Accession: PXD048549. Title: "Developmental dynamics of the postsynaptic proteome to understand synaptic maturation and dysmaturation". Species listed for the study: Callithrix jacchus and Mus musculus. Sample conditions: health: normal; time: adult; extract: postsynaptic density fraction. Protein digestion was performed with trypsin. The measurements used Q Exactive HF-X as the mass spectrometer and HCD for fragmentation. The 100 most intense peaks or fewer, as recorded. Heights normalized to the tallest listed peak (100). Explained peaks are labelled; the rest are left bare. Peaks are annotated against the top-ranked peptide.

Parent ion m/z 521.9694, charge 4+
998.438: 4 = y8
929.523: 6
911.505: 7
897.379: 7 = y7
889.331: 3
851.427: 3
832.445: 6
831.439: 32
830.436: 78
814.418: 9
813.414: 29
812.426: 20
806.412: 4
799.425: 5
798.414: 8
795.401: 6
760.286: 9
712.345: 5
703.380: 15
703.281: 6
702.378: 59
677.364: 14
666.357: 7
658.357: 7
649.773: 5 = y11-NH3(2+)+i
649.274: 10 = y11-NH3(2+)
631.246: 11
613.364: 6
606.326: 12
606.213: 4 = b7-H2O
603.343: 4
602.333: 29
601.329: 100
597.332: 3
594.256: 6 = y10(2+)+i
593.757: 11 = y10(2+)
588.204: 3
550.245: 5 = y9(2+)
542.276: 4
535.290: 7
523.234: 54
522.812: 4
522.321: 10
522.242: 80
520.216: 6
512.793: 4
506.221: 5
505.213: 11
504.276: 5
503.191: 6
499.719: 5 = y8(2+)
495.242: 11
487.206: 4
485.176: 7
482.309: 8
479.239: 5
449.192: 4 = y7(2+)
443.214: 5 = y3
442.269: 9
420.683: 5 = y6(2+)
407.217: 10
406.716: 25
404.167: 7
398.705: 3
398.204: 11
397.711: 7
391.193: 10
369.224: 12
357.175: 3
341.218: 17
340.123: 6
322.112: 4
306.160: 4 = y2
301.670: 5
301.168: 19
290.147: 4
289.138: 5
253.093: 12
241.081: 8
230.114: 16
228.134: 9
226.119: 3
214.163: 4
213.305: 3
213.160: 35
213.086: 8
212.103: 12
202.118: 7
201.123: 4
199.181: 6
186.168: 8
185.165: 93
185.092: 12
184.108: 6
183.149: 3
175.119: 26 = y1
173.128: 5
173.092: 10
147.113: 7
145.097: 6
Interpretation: YGDGGSSFQSTTGHC[Carboxymethyl]VHMR - 0.90
Chemical formula: C85H125N27O31S2; Mass error: +0.4 ppm; Bonds covered: 8 of 18; Measured neutral mass: 2083.848 Da; Order not shown by the fragments: Y1-Q9, H14-V16
Likely interfering peptide: LVQTPLTDR (2+), giving 213.160 -> b2, 290.147 -> y2, 341.218 -> b3, 391.193 -> y3, 442.269 -> b4, 504.276 -> y4, 601.329 -> y5, 702.378 -> y6, 830.436 -> y7